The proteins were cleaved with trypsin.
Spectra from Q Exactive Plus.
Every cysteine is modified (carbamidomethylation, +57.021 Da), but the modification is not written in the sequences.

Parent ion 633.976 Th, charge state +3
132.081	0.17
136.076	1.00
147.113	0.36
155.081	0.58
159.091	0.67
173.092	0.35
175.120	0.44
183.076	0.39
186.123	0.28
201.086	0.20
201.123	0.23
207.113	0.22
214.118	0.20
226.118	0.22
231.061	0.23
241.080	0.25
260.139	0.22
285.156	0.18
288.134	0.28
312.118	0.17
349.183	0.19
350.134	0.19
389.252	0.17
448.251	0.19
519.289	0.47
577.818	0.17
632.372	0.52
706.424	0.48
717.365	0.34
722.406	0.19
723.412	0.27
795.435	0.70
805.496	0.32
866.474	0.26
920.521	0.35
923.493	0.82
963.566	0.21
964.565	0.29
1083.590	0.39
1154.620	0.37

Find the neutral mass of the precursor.
By the relation M = (m/z − 1.00728) × 3, M is 1898.906 Da.

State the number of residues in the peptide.
Peptide length = 16 residues.

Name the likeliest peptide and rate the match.
EAEETWAYDVGFLNKK
Reliability: 0.99
Also possible: none in contention

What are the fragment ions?
- 136.076: imm(Y)
- 147.113: y1
- 159.091: imm(W)
- 173.092: a2
- 183.076: b2-H2O
- 201.086: b2
- 260.139: int. TW-CO
- 288.134: int. TW
- 312.118: b3-H2O
- 350.134: int. AYD
- 389.252: y3
- 577.818: y10^2
- 632.372: y5-NH3
- 706.424: y6
- 805.496: y7
- 920.521: y8
- 1083.590: y9
- 1154.620: y10
Likely interfering peptide: DDLGAYLAVSSR [z=2] - y1 175.120, b2 231.061, y3 349.183, y4 448.251, y5 519.289, y7 795.435, y8 866.474, y9 923.493